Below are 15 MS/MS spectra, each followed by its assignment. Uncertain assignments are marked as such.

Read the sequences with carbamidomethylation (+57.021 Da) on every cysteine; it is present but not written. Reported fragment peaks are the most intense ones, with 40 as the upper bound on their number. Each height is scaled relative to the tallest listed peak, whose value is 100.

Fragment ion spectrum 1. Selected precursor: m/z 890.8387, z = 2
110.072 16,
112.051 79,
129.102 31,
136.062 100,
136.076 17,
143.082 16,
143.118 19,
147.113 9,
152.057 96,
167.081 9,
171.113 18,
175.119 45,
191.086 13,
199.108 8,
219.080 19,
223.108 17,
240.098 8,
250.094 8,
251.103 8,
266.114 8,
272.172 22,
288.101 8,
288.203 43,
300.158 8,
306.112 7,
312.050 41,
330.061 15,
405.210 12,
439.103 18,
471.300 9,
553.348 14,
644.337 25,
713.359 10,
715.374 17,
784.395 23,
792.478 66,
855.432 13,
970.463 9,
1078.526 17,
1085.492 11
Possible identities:
1. SMSYEDDAAS[Phospho]PAATER - near certain
Ions assigned:
110.072 16 = none,
112.051 79 = none,
129.102 31 = none,
136.062 100 = none,
136.076 17 = imm Y,
143.082 16 = none,
143.118 19 = none,
147.113 9 = none,
152.057 96 = none,
167.081 9 = none,
171.113 18 = none,
175.119 45 = y1,
191.086 13 = a2,
199.108 8 = none,
219.080 19 = b2,
223.108 17 = none,
240.098 8 = none,
250.094 8 = none,
251.103 8 = none,
266.114 8 = none,
272.172 22 = none,
288.101 8 = b3-H2O,
288.203 43 = none,
300.158 8 = none,
306.112 7 = b3,
312.050 41 = none,
330.061 15 = none,
405.210 12 = y3,
439.103 18 = none,
471.300 9 = none,
553.348 14 = none,
644.337 25 = y6,
713.359 10 = y7-H3PO4,
715.374 17 = none,
784.395 23 = y8-H3PO4,
792.478 66 = none,
855.432 13 = y9-H3PO4,
970.463 9 = y10-H3PO4,
1078.526 17 = none,
1085.492 11 = y11-H3PO4

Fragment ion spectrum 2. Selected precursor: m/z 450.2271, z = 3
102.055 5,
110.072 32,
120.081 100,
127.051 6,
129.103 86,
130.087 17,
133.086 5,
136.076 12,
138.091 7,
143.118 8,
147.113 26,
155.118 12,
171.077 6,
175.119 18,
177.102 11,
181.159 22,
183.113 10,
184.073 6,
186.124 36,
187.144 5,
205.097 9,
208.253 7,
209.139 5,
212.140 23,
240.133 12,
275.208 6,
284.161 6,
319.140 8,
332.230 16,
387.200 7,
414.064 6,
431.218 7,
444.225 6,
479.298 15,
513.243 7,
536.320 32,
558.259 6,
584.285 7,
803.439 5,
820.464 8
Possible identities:
1. TS[Phospho]IFGNLGFGKK - very likely
2. T[Phospho]SIFGNLGFGKK - long shot
Ions assigned (top candidate):
102.055 5 = none,
110.072 32 = none,
120.081 100 = imm F,
127.051 6 = none,
129.103 86 = y1-H2O,
130.087 17 = y1-NH3,
133.086 5 = none,
136.076 12 = none,
138.091 7 = none,
143.118 8 = none,
147.113 26 = y1,
155.118 12 = none,
171.077 6 = b2-H3PO4,
175.119 18 = none,
177.102 11 = none,
181.159 22 = none,
183.113 10 = none,
184.073 6 = none,
186.124 36 = none,
187.144 5 = none,
205.097 9 = none,
208.253 7 = none,
209.139 5 = none,
212.140 23 = none,
240.133 12 = none,
275.208 6 = y2,
284.161 6 = b3-H3PO4,
319.140 8 = internal FGN,
332.230 16 = y3,
387.200 7 = none,
414.064 6 = none,
431.218 7 = none,
444.225 6 = parent-H2O(3+),
479.298 15 = y4,
513.243 7 = none,
536.320 32 = y5,
558.259 6 = none,
584.285 7 = none,
803.439 5 = y8-NH3,
820.464 8 = y8

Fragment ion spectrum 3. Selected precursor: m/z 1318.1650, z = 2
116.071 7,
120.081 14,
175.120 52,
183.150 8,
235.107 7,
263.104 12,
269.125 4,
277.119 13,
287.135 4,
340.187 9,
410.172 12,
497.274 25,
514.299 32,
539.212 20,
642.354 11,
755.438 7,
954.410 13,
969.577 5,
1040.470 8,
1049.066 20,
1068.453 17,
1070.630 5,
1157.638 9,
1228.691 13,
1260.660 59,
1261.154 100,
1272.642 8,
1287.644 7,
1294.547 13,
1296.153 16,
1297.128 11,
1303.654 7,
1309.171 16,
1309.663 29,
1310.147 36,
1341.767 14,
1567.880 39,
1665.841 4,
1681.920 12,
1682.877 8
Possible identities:
1. DFFEVCRNPEIASTLTLQPIER - near certain
Ions assigned:
116.071 7 = none,
120.081 14 = imm F,
175.120 52 = y1,
183.150 8 = none,
235.107 7 = a2,
263.104 12 = b2,
269.125 4 = none,
277.119 13 = internal FE,
287.135 4 = y2-NH3,
340.187 9 = internal PEI,
410.172 12 = b3,
497.274 25 = y4-NH3,
514.299 32 = y4,
539.212 20 = b4,
642.354 11 = y5,
755.438 7 = y6,
954.410 13 = b7,
969.577 5 = y8,
1040.470 8 = a8,
1049.066 20 = y18(2+),
1068.453 17 = b8,
1070.630 5 = y9,
1157.638 9 = y10,
1228.691 13 = y11,
1260.660 59 = y21(2+),
1261.154 100 = y21(2+) M+1,
1272.642 8 = none,
1287.644 7 = none,
1294.547 13 = b10,
1296.153 16 = none,
1297.128 11 = none,
1303.654 7 = none,
1309.171 16 = parent-H2O(2+),
1309.663 29 = parent-NH3(2+),
1310.147 36 = none,
1341.767 14 = y12,
1567.880 39 = y14,
1665.841 4 = none,
1681.920 12 = y15,
1682.877 8 = none

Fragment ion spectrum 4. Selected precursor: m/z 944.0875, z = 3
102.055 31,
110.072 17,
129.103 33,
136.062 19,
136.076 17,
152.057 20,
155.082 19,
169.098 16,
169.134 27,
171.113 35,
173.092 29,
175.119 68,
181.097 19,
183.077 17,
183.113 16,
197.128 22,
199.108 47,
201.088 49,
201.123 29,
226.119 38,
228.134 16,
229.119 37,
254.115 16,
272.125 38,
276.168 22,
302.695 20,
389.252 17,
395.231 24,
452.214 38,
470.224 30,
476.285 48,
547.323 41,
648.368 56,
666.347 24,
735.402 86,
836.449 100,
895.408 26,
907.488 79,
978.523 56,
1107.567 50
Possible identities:
1. EAAPTPVTS[Phospho]EDSETEVEAATSTASLTR - long shot
2. EAAPTPVTSEDS[Phospho]ETEVEAATSTASLTR - long shot
3. EAAPTPVTSEDSET[Phospho]EVEAATSTASLTR - long shot
4. EAAPTPVT[Phospho]SEDSETEVEAATSTASLTR - long shot
Ions assigned (top candidate):
102.055 31 = a1,
110.072 17 = none,
129.103 33 = none,
136.062 19 = none,
136.076 17 = none,
152.057 20 = none,
155.082 19 = none,
169.098 16 = internal AP,
169.134 27 = internal PV-CO,
171.113 35 = internal PT-CO,
173.092 29 = a2,
175.119 68 = y1,
181.097 19 = internal PT-H2O,
183.077 17 = b2-H2O,
183.113 16 = internal VT-H2O,
197.128 22 = internal PV,
199.108 47 = internal PT,
201.088 49 = b2,
201.123 29 = internal VT,
226.119 38 = none,
228.134 16 = none,
229.119 37 = internal EV,
254.115 16 = b3-H2O,
272.125 38 = b3,
276.168 22 = y2,
302.695 20 = none,
389.252 17 = y3,
395.231 24 = internal PTPV,
452.214 38 = b5-H2O,
470.224 30 = b5,
476.285 48 = y4,
547.323 41 = y5,
648.368 56 = y6,
666.347 24 = b7,
735.402 86 = y7,
836.449 100 = y8,
895.408 26 = none,
907.488 79 = y9,
978.523 56 = y10,
1107.567 50 = y11

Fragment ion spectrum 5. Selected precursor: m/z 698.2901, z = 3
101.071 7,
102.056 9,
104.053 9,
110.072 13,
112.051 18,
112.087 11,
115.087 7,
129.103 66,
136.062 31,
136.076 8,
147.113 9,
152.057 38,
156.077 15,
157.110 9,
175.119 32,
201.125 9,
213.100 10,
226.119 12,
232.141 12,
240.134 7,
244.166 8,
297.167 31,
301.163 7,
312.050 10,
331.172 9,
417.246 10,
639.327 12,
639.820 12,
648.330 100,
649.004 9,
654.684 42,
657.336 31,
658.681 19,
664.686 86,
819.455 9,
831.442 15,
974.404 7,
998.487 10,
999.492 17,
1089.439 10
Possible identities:
1. KYDIEEKDS[Phospho]DEEDLER - likely
2. KY[Phospho]DIEEKDSDEEDLER - long shot
Ions assigned (top candidate):
101.071 7 = none,
102.056 9 = imm E,
104.053 9 = none,
110.072 13 = none,
112.051 18 = none,
112.087 11 = imm R-NH3,
115.087 7 = none,
129.103 66 = none,
136.062 31 = none,
136.076 8 = imm Y,
147.113 9 = none,
152.057 38 = none,
156.077 15 = none,
157.110 9 = y1-H2O,
175.119 32 = y1,
201.125 9 = none,
213.100 10 = none,
226.119 12 = none,
232.141 12 = none,
240.134 7 = none,
244.166 8 = none,
297.167 31 = none,
301.163 7 = none,
312.050 10 = none,
331.172 9 = none,
417.246 10 = y3,
639.327 12 = none,
639.820 12 = none,
648.330 100 = none,
649.004 9 = none,
654.684 42 = none,
657.336 31 = none,
658.681 19 = none,
664.686 86 = none,
819.455 9 = none,
831.442 15 = none,
974.404 7 = y8-H3PO4,
998.487 10 = none,
999.492 17 = none,
1089.439 10 = y9-H3PO4

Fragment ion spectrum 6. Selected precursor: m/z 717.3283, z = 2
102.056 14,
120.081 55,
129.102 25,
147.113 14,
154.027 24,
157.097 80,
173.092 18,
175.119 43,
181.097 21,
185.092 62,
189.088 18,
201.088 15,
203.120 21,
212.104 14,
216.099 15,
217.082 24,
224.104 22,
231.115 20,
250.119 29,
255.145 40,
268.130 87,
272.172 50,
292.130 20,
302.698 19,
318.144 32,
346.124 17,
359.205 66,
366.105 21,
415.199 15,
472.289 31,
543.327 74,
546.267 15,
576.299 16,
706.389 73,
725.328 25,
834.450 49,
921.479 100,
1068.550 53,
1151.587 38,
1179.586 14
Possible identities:
1. SPT[Phospho]FSQYALSPR - near certain
Ions assigned:
102.056 14 = none,
120.081 55 = imm F,
129.102 25 = none,
147.113 14 = none,
154.027 24 = none,
157.097 80 = a2,
173.092 18 = none,
175.119 43 = y1,
181.097 21 = none,
185.092 62 = b2,
189.088 18 = none,
201.088 15 = none,
203.120 21 = none,
212.104 14 = none,
216.099 15 = internal SQ,
217.082 24 = none,
224.104 22 = none,
231.115 20 = none,
250.119 29 = none,
255.145 40 = y2-NH3,
268.130 87 = b3-H3PO4,
272.172 50 = y2,
292.130 20 = internal QY,
302.698 19 = none,
318.144 32 = none,
346.124 17 = none,
359.205 66 = y3,
366.105 21 = b3,
415.199 15 = b4-H3PO4,
472.289 31 = y4,
543.327 74 = y5,
546.267 15 = none,
576.299 16 = y10-H3PO4(2+),
706.389 73 = y6,
725.328 25 = none,
834.450 49 = y7,
921.479 100 = y8,
1068.550 53 = y9,
1151.587 38 = y10-H3PO4,
1179.586 14 = none

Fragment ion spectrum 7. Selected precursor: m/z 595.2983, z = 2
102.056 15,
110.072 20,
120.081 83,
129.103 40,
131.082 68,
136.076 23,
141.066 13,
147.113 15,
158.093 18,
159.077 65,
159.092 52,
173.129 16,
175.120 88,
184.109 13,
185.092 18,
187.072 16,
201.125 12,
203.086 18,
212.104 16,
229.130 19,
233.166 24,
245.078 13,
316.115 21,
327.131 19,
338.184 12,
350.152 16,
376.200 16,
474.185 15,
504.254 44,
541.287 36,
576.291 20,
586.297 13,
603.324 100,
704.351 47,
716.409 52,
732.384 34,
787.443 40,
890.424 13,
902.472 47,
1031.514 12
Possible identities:
1. QTDLGVTHYR - very likely
Ions assigned:
102.056 15 = none,
110.072 20 = imm H,
120.081 83 = none,
129.103 40 = none,
131.082 68 = none,
136.076 23 = imm Y,
141.066 13 = none,
147.113 15 = none,
158.093 18 = y1-NH3,
159.077 65 = none,
159.092 52 = none,
173.129 16 = none,
175.120 88 = y1,
184.109 13 = none,
185.092 18 = none,
187.072 16 = none,
201.125 12 = none,
203.086 18 = none,
212.104 16 = b2-H2O,
229.130 19 = none,
233.166 24 = none,
245.078 13 = none,
316.115 21 = none,
327.131 19 = b3-H2O,
338.184 12 = y2,
350.152 16 = none,
376.200 16 = none,
474.185 15 = none,
504.254 44 = none,
541.287 36 = none,
576.291 20 = y4,
586.297 13 = parent-H2O(2+),
603.324 100 = none,
704.351 47 = none,
716.409 52 = none,
732.384 34 = y6,
787.443 40 = none,
890.424 13 = none,
902.472 47 = none,
1031.514 12 = none

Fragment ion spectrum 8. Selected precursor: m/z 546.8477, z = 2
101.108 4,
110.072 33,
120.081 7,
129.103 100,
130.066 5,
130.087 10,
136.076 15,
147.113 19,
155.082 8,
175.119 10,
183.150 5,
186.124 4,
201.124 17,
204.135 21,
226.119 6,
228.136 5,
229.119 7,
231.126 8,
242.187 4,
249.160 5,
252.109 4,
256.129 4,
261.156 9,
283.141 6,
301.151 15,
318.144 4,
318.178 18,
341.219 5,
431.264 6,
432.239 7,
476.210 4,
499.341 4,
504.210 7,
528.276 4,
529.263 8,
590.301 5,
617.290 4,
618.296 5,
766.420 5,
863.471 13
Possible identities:
1. KHNLLLINK - very likely
Ions assigned:
101.108 4 = a1,
110.072 33 = imm H,
120.081 7 = none,
129.103 100 = y1-H2O,
130.066 5 = none,
130.087 10 = y1-NH3,
136.076 15 = none,
147.113 19 = y1,
155.082 8 = none,
175.119 10 = none,
183.150 5 = none,
186.124 4 = none,
201.124 17 = none,
204.135 21 = none,
226.119 6 = none,
228.136 5 = none,
229.119 7 = none,
231.126 8 = none,
242.187 4 = none,
249.160 5 = none,
252.109 4 = none,
256.129 4 = none,
261.156 9 = y2,
283.141 6 = none,
301.151 15 = none,
318.144 4 = none,
318.178 18 = none,
341.219 5 = none,
431.264 6 = none,
432.239 7 = none,
476.210 4 = none,
499.341 4 = none,
504.210 7 = none,
528.276 4 = none,
529.263 8 = none,
590.301 5 = none,
617.290 4 = none,
618.296 5 = none,
766.420 5 = none,
863.471 13 = none

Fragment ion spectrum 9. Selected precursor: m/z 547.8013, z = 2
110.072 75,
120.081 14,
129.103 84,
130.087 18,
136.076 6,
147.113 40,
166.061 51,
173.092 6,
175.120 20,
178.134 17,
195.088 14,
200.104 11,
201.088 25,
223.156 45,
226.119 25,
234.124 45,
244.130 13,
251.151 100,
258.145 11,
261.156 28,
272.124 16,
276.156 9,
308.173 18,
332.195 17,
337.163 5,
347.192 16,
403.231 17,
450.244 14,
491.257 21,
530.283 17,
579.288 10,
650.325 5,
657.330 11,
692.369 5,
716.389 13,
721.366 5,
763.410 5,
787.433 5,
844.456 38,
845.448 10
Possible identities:
1. LHGAALEAANK - near certain
Ions assigned:
110.072 75 = imm H,
120.081 14 = none,
129.103 84 = y1-H2O,
130.087 18 = y1-NH3,
136.076 6 = none,
147.113 40 = y1,
166.061 51 = none,
173.092 6 = internal EA-CO,
175.120 20 = none,
178.134 17 = none,
195.088 14 = internal HG,
200.104 11 = internal GAA,
201.088 25 = internal EA,
223.156 45 = a2,
226.119 25 = none,
234.124 45 = none,
244.130 13 = y2-NH3,
251.151 100 = b2,
258.145 11 = none,
261.156 28 = y2,
272.124 16 = internal EAA,
276.156 9 = none,
308.173 18 = b3,
332.195 17 = y3,
337.163 5 = internal HGAA,
347.192 16 = none,
403.231 17 = y4,
450.244 14 = b5,
491.257 21 = y10(2+),
530.283 17 = none,
579.288 10 = none,
650.325 5 = none,
657.330 11 = none,
692.369 5 = b7,
716.389 13 = y7,
721.366 5 = none,
763.410 5 = b8,
787.433 5 = y8,
844.456 38 = y9,
845.448 10 = none

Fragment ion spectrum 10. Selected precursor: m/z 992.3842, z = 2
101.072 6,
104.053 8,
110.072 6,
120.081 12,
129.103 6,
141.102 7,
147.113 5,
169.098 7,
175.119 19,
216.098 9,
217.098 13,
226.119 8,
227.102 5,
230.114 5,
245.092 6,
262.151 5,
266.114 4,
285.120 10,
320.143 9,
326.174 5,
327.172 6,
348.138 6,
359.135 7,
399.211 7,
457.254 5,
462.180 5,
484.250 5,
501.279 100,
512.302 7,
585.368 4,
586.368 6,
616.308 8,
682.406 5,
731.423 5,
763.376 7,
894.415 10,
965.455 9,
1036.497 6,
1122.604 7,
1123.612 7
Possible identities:
1. MS[Phospho]FNTGDDAAMFDPSAAR - likely
2. MSFNT[Phospho]GDDAAMFDPSAAR - long shot
Ions assigned (top candidate):
101.072 6 = none,
104.053 8 = imm M,
110.072 6 = none,
120.081 12 = imm F,
129.103 6 = none,
141.102 7 = none,
147.113 5 = none,
169.098 7 = none,
175.119 19 = y1,
216.098 9 = internal NT,
217.098 13 = none,
226.119 8 = none,
227.102 5 = none,
230.114 5 = internal SAA,
245.092 6 = none,
262.151 5 = none,
266.114 4 = none,
285.120 10 = none,
320.143 9 = none,
326.174 5 = none,
327.172 6 = none,
348.138 6 = b3-H3PO4,
359.135 7 = none,
399.211 7 = none,
457.254 5 = none,
462.180 5 = b4-H3PO4,
484.250 5 = y5-NH3,
501.279 100 = y5,
512.302 7 = none,
585.368 4 = none,
586.368 6 = none,
616.308 8 = y6,
682.406 5 = none,
731.423 5 = none,
763.376 7 = y7,
894.415 10 = y8,
965.455 9 = y9,
1036.497 6 = y10,
1122.604 7 = none,
1123.612 7 = none

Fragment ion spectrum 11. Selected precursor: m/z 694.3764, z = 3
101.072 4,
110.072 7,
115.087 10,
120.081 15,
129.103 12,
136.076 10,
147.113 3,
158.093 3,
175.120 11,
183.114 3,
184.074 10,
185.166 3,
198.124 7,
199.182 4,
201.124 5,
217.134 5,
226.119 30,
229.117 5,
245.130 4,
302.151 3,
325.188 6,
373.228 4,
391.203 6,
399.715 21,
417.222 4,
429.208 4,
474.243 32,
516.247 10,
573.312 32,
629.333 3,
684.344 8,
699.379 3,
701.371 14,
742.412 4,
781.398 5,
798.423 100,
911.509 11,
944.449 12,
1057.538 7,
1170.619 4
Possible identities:
1. DKNAPFGVDLLLPQVGGNAR - near certain
Ions assigned:
101.072 4 = imm Q,
110.072 7 = none,
115.087 10 = none,
120.081 15 = imm F,
129.103 12 = none,
136.076 10 = none,
147.113 3 = none,
158.093 3 = y1-NH3,
175.120 11 = y1,
183.114 3 = none,
184.074 10 = none,
185.166 3 = none,
198.124 7 = none,
199.182 4 = none,
201.124 5 = internal DL-CO,
217.134 5 = internal PF-CO,
226.119 30 = b2-H2O,
229.117 5 = internal DL,
245.130 4 = internal PF,
302.151 3 = internal PFG,
325.188 6 = internal PQV,
373.228 4 = none,
391.203 6 = y8-NH3(2+),
399.715 21 = y8(2+),
417.222 4 = y4,
429.208 4 = b4,
474.243 32 = y5,
516.247 10 = internal PFGVD,
573.312 32 = y6,
629.333 3 = internal PFGVDL,
684.344 8 = y7-NH3,
699.379 3 = none,
701.371 14 = y7,
742.412 4 = none,
781.398 5 = y8-NH3,
798.423 100 = y8,
911.509 11 = y9,
944.449 12 = b9,
1057.538 7 = b10,
1170.619 4 = b11

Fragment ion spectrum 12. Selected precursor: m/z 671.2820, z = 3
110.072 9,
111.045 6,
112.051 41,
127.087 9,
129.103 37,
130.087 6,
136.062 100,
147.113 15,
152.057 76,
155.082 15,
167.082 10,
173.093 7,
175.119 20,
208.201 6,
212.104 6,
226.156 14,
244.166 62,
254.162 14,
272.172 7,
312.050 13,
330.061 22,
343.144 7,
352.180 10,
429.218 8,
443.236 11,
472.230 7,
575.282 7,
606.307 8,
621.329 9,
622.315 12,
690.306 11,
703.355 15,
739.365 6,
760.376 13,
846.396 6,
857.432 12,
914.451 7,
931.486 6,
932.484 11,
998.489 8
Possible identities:
1. SMSMPPPS[Phospho]DSSEDRRPR - long shot
2. S[Phospho]MSMPPPSDSSEDRRPR - long shot
3. SMSMPPPSDS[Phospho]SEDRRPR - long shot
4. SMSMPPPSDSS[Phospho]EDRRPR - long shot
Ions assigned (top candidate):
110.072 9 = none,
111.045 6 = none,
112.051 41 = none,
127.087 9 = none,
129.103 37 = none,
130.087 6 = none,
136.062 100 = none,
147.113 15 = none,
152.057 76 = none,
155.082 15 = none,
167.082 10 = none,
173.093 7 = none,
175.119 20 = y1,
208.201 6 = none,
212.104 6 = none,
226.156 14 = none,
244.166 62 = none,
254.162 14 = y2-H2O,
272.172 7 = y2,
312.050 13 = none,
330.061 22 = none,
343.144 7 = none,
352.180 10 = none,
429.218 8 = none,
443.236 11 = none,
472.230 7 = none,
575.282 7 = none,
606.307 8 = none,
621.329 9 = none,
622.315 12 = none,
690.306 11 = none,
703.355 15 = none,
739.365 6 = y13-H3PO4(2+),
760.376 13 = none,
846.396 6 = none,
857.432 12 = none,
914.451 7 = none,
931.486 6 = none,
932.484 11 = none,
998.489 8 = none

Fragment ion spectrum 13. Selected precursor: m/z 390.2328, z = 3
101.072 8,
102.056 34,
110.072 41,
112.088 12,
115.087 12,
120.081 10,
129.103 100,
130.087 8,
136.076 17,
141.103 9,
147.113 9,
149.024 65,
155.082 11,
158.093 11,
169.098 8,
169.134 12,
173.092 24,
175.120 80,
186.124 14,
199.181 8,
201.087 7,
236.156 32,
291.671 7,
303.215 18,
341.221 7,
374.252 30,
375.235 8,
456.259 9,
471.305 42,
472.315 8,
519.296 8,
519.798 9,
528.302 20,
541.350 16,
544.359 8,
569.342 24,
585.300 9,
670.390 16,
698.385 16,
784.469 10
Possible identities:
1. LLRGEEPAKR - near certain
Ions assigned:
101.072 8 = none,
102.056 34 = imm E,
110.072 41 = none,
112.088 12 = imm R-NH3,
115.087 12 = none,
120.081 10 = none,
129.103 100 = none,
130.087 8 = none,
136.076 17 = none,
141.103 9 = none,
147.113 9 = none,
149.024 65 = none,
155.082 11 = none,
158.093 11 = y1-NH3,
169.098 8 = none,
169.134 12 = none,
173.092 24 = none,
175.120 80 = y1,
186.124 14 = none,
199.181 8 = a2,
201.087 7 = none,
236.156 32 = y4(2+),
291.671 7 = y5-H2O(2+),
303.215 18 = y2,
341.221 7 = none,
374.252 30 = y3,
375.235 8 = none,
456.259 9 = internal LRGE,
471.305 42 = y4,
472.315 8 = none,
519.296 8 = y9-H2O(2+),
519.798 9 = y9-H2O(2+) M+1,
528.302 20 = y9(2+),
541.350 16 = a5,
544.359 8 = none,
569.342 24 = b5,
585.300 9 = none,
670.390 16 = a6,
698.385 16 = b6,
784.469 10 = none

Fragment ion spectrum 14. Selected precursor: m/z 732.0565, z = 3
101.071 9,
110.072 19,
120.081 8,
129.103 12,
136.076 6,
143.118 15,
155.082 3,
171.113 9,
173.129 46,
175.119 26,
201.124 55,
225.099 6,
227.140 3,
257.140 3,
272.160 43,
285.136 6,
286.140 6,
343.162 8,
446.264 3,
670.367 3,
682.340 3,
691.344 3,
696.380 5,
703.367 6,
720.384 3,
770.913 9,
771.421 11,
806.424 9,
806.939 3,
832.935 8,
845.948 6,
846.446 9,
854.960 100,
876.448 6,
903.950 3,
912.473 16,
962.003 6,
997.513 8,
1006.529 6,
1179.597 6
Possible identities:
1. SLAVDPATTQTSGLRPSTHVR - very likely
Ions assigned:
101.071 9 = imm Q,
110.072 19 = imm H,
120.081 8 = none,
129.103 12 = none,
136.076 6 = none,
143.118 15 = internal AV-CO,
155.082 3 = none,
171.113 9 = internal AV,
173.129 46 = a2,
175.119 26 = y1,
201.124 55 = b2,
225.099 6 = none,
227.140 3 = none,
257.140 3 = none,
272.160 43 = b3,
285.136 6 = none,
286.140 6 = internal AVD,
343.162 8 = none,
446.264 3 = none,
670.367 3 = none,
682.340 3 = none,
691.344 3 = none,
696.380 5 = y6,
703.367 6 = none,
720.384 3 = y13(2+),
770.913 9 = y14(2+),
771.421 11 = y14(2+) M+1,
806.424 9 = y15(2+),
806.939 3 = none,
832.935 8 = b17-H2O(2+),
845.948 6 = y16-H2O(2+),
846.446 9 = y16-NH3(2+),
854.960 100 = y16(2+),
876.448 6 = none,
903.950 3 = y17-NH3(2+),
912.473 16 = y17(2+),
962.003 6 = y18(2+),
997.513 8 = y19(2+),
1006.529 6 = none,
1179.597 6 = none

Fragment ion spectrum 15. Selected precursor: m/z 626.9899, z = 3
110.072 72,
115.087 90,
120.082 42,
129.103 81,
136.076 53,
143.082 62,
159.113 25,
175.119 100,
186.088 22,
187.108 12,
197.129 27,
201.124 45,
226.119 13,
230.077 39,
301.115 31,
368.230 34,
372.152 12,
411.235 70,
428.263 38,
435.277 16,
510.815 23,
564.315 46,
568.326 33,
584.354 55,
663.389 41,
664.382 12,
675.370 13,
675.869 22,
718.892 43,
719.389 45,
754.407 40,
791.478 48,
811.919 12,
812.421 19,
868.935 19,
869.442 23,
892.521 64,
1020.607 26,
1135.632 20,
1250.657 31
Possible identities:
1. AANDASVDDKTKVELFR - near certain
Ions assigned:
110.072 72 = none,
115.087 90 = a2,
120.082 42 = imm F,
129.103 81 = none,
136.076 53 = none,
143.082 62 = b2,
159.113 25 = internal SV-CO,
175.119 100 = y1,
186.088 22 = internal AN,
187.108 12 = internal SV,
197.129 27 = none,
201.124 45 = none,
226.119 13 = none,
230.077 39 = internal ND,
301.115 31 = internal AND,
368.230 34 = none,
372.152 12 = b4,
411.235 70 = none,
428.263 38 = none,
435.277 16 = y3,
510.815 23 = y8(2+),
564.315 46 = y4,
568.326 33 = y9(2+),
584.354 55 = none,
663.389 41 = y5,
664.382 12 = none,
675.370 13 = y11(2+),
675.869 22 = none,
718.892 43 = y12(2+),
719.389 45 = y12(2+) M+1,
754.407 40 = y13(2+),
791.478 48 = y6,
811.919 12 = y14(2+),
812.421 19 = y14(2+) M+1,
868.935 19 = y15(2+),
869.442 23 = y15(2+) M+1,
892.521 64 = y7,
1020.607 26 = y8,
1135.632 20 = y9,
1250.657 31 = y10

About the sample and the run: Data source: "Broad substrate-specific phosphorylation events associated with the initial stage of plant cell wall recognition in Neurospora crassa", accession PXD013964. Sample from Neurospora crassa. Peptides were generated by digestion with trypsin. Spectra from Q Exactive.